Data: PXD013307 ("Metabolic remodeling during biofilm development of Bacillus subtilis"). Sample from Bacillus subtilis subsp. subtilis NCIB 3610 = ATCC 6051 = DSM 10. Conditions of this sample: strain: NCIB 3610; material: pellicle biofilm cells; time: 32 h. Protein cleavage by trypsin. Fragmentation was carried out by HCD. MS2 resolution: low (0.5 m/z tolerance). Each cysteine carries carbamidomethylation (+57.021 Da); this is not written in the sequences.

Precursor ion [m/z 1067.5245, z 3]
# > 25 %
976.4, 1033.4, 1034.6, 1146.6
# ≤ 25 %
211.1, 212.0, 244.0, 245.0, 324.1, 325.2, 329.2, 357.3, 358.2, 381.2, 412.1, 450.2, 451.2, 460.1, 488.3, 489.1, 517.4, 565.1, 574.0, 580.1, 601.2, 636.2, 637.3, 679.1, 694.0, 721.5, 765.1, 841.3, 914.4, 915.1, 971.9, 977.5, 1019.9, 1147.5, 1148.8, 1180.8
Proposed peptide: AGDLMIITDHINFMGTNPLIGPNEADFGAR (prob. 99%)
Mods: none | Formula: C140H218N38O44S2 | Precursor mass error: +2.7 ppm | Cleavages seen: 15 of 29 | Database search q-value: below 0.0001 | From protein: Purine nucleoside phosphorylase 1 (punA, P46354) | Residues: 121-150 | Neutral mass: 3199.552 Da
Annotated peaks: 244.0 b3 | 329.2 a4 | 357.3 b4 | 450.2 y4 | 451.2 y4 iso1 | 460.1 a5 | 488.3 b5 | 517.4 y10(2+) | 565.1 y5 | 601.2 b6 | 636.2 y6 | 637.3 y6 iso1 | 679.1 y13(2+) | 721.5 b13(2+) | 765.1 y7 | 971.9 b18(2+) | 976.4 y9 | 977.5 y9 iso1 | 1033.4 y10 | 1146.6 y11 | 1147.5 y11 iso1 | 1180.8 b11